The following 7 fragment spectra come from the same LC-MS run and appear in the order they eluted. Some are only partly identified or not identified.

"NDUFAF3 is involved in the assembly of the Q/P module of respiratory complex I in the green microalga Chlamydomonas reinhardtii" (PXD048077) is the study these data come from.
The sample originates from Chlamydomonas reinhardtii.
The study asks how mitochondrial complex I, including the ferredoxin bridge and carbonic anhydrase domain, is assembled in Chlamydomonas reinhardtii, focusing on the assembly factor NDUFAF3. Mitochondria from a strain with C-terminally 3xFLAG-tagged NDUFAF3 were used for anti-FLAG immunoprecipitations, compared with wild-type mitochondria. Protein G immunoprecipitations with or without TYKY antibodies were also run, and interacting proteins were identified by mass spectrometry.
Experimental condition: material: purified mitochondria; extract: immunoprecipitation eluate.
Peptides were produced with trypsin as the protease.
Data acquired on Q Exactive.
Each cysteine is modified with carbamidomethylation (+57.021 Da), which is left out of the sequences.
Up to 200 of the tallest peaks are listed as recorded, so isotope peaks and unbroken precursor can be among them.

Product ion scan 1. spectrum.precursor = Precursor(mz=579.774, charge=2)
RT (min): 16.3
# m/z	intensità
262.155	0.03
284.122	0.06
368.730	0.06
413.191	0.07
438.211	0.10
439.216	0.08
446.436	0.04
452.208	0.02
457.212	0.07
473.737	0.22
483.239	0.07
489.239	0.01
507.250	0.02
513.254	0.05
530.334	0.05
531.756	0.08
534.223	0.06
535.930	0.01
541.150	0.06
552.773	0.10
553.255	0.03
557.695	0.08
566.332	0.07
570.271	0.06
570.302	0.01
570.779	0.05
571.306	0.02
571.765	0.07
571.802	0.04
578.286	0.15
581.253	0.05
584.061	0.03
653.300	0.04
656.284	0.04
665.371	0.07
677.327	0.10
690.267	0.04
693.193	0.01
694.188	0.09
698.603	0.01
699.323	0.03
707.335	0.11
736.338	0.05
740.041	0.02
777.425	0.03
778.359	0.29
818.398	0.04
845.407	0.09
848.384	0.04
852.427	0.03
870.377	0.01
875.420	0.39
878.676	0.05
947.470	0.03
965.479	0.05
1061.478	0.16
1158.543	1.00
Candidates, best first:
  PDAPAEASTSGR (firm, 99%)
Calculated mass: 1157.5313 Da | Matched intensity: 29%
What each peak is:
b3	284.122
y9^2	438.211
b5	452.208
y10^2	473.737
y5-H2O	489.239
y5	507.250
y7	707.335
y8	778.359
y9	875.420
y11	1061.478

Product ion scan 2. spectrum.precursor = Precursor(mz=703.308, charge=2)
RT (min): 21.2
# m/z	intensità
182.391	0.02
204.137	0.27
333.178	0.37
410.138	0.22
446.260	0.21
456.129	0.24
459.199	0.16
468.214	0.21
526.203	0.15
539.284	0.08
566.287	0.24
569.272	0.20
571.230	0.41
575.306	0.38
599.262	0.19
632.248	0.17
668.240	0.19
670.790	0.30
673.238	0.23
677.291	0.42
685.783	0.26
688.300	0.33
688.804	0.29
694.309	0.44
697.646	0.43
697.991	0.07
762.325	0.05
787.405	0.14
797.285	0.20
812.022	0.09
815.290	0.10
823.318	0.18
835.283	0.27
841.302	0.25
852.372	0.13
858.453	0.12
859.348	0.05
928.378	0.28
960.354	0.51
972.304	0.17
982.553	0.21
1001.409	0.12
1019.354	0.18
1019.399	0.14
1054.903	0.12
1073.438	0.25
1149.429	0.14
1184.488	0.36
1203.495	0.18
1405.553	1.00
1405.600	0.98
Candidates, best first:
  ALEESNYELEGK + an aluminium ion in place of three protons (+23.958 Da) (site open) (tentative, 40%)
What each peak is:
y2	204.137
y3	333.178
y4	446.260
y5	599.262
precursor-H2O^2	694.309
y6	762.325
y7-NH3	859.348
b8	960.354
b9	1073.438
precursor	1405.600

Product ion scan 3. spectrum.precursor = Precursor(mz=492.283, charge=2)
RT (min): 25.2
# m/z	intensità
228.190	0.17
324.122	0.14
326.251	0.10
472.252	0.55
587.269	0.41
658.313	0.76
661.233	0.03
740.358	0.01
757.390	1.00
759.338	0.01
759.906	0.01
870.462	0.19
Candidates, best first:
  LLVADPEAR (firm, 99%)
Calculated mass: 982.5447 Da | Matched intensity: 86%
What each peak is:
y4	472.252
y5	587.269
y6	658.313
y7-NH3	740.358
y7	757.390
y8	870.462

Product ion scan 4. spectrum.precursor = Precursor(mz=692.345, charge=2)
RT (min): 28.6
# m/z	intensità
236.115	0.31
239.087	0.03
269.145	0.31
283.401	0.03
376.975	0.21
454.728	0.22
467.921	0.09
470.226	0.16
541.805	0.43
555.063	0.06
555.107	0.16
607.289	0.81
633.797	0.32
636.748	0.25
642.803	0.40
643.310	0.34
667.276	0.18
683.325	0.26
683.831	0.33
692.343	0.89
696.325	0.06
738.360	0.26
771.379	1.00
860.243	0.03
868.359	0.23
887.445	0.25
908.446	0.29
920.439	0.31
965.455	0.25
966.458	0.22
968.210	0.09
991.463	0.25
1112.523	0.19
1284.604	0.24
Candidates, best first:
  VATFGH(+15.99)QYAFAR (tentative, 40%)
What each peak is:
y7^2	454.728
y10^2	607.289
y11-H2O^2	633.797
y11^2	642.803
y11^2 13C	643.310
precursor-H2O^2	683.325
precursor-NH3^2	683.831
precursor^2	692.343
y6-NH3	738.360
y7	908.446
b8	920.439
y8	965.455
y8 13C	966.458
b9	991.463
y9	1112.523
y11	1284.604

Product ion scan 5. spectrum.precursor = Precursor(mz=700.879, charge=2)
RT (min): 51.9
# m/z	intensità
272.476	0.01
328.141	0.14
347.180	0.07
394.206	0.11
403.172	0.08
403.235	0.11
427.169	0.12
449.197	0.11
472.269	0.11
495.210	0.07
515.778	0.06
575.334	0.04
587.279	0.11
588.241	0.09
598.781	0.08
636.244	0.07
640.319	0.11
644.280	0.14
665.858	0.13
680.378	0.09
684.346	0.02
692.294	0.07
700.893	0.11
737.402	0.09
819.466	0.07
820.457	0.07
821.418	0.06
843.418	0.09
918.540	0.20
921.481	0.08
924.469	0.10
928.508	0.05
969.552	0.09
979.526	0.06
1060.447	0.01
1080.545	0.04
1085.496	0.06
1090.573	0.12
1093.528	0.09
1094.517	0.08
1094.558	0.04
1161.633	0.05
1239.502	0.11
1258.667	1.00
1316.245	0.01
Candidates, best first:
  AAPAN(+0.98)GVMLLTVDK (fair, 80%)
What each peak is:
y5	575.334
y7	819.466
y8	918.540
b10-H2O	921.481
y10	1090.573
y11	1161.633
y12	1258.667

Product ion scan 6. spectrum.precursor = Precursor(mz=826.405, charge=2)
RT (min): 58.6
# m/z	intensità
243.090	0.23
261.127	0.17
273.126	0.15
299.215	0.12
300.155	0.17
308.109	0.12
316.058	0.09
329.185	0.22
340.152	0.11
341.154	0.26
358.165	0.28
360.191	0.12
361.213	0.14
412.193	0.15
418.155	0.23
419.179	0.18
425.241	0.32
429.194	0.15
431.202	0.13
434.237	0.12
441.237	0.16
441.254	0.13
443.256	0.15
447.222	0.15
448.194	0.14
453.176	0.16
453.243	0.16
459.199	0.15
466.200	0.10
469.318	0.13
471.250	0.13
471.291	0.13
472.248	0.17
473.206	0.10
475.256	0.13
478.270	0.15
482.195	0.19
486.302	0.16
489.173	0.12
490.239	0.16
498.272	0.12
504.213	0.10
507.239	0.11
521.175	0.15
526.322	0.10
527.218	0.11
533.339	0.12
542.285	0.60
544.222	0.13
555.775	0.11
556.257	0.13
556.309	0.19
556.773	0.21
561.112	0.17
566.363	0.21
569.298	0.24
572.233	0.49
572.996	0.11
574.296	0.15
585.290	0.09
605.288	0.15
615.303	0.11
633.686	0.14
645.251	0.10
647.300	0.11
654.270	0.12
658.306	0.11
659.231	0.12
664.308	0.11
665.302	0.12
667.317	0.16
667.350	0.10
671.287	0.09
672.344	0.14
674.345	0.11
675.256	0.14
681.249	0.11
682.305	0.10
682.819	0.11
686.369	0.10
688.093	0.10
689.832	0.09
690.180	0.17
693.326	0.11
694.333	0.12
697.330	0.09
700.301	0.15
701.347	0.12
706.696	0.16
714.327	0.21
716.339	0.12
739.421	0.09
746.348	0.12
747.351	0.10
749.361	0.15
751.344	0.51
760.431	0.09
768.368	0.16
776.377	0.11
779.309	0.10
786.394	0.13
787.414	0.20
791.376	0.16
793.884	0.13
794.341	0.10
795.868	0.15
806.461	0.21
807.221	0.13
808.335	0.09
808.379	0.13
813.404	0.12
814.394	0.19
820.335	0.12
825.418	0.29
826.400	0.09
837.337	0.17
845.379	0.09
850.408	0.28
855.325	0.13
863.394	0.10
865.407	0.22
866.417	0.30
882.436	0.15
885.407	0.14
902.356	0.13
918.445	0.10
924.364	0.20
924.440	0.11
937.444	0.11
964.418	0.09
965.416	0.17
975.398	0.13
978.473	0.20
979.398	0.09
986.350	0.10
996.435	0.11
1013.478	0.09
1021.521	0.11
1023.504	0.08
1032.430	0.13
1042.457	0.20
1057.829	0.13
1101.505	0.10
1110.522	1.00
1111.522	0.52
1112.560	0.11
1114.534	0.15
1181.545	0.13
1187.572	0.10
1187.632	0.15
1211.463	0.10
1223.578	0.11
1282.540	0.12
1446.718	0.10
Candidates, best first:
  ELDLAPYVSTYGAD(-18.01)R (speculative, 15%)
  ELDLAPYVS(-18.01)TYGADR (speculative, 15%)
  ELDLAPYVST(-18.01)YGADR (speculative, 5%)
The site of the modification is ambiguous.
What each peak is for the leading candidate:
b3-H2O	340.152
b3	358.165
b4-H2O	453.243
b4	471.250
y9^2	507.239
b5	542.285
y10^2	555.775
y6	664.308
y7	751.344
precursor^2	826.400
y8	850.408
y9-NH3	996.435
y9	1013.478
y10	1110.522
y10 13C	1111.522
y11	1181.545

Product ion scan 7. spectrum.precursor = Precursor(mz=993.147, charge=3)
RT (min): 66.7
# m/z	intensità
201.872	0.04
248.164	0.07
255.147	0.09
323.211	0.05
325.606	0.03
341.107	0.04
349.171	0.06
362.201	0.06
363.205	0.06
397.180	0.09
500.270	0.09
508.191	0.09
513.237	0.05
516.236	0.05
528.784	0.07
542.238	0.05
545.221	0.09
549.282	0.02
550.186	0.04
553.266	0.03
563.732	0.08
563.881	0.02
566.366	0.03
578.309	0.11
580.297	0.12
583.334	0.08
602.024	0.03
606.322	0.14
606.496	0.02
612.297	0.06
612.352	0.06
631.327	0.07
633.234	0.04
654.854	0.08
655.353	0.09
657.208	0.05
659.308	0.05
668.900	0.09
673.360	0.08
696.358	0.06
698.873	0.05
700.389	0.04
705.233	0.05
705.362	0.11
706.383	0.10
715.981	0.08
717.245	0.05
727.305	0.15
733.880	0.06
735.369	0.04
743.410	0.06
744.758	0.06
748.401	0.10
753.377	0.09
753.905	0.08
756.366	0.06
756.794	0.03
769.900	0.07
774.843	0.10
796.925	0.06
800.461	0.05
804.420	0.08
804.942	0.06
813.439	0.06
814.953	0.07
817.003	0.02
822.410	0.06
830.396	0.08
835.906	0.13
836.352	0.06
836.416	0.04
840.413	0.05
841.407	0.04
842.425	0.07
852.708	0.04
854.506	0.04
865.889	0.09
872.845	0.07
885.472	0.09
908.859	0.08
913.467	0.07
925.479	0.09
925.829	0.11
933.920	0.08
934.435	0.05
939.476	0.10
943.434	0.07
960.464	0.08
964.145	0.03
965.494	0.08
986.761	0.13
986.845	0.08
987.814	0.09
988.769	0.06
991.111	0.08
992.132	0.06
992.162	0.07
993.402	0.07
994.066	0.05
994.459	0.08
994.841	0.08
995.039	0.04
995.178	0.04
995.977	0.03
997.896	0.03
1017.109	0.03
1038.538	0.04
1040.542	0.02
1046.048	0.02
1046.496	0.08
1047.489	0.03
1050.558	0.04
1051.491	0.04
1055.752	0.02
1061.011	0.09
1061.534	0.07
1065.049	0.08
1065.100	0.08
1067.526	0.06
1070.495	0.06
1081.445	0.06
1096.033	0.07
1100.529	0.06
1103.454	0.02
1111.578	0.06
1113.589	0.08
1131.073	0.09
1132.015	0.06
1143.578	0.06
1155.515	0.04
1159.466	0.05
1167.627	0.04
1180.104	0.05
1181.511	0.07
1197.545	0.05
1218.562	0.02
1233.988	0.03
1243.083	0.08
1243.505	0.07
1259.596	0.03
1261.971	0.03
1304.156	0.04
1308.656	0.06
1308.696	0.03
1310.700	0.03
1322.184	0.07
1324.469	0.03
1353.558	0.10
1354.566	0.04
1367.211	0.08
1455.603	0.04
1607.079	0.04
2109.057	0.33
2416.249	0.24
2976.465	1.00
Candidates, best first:
  MN(+0.98)SQVSSLSLYDIAGTPGVAADVSHINTK selected as M+1 (fair, 65%)
  MN(+0.98)SQ(+0.98)VSSLSLYDIAGTPGVAADVSHINTK (speculative, 10%)
The 1 Da shift has two readings: isotope or deamidation.
What each peak is for the leading candidate:
y2	248.164
y3	362.201
y12^2	606.322
y5	612.352
y13^2	654.854
y13^2 13C	655.353
y14-H2O^2	696.358
y14^2	705.362
y15^2	733.880
y8	913.467
y10-NH3	1038.538
y21^2	1065.049
b25-NH3^2	1243.083
y13	1308.696
y26^2	1322.184
y24	2416.249
precursor	2976.465